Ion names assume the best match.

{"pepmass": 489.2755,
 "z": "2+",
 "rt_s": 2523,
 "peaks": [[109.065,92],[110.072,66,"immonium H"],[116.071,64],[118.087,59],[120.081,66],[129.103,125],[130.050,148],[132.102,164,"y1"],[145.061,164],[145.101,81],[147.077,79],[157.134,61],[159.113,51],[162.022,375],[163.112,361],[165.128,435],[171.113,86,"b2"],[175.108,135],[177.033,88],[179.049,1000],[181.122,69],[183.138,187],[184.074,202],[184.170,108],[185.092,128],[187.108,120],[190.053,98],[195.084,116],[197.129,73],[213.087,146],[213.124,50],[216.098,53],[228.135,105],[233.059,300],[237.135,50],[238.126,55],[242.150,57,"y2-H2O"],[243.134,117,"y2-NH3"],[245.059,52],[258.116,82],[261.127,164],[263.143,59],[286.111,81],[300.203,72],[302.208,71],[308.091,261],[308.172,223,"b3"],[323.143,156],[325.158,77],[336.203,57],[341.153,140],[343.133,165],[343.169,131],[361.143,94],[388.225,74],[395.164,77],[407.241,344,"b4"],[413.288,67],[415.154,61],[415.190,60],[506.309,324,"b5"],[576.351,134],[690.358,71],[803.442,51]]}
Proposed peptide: AVHVVPDQL (90%)
PTMs: none | Source protein: Macrophage migration inhibitory factor (Mif, P34884) | Location: 39-47 | Species: Mus musculus | Precursor neutral mass: 976.536 Da

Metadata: Taxonomy: Mus musculus. Protease: none. Fragmented by HCD.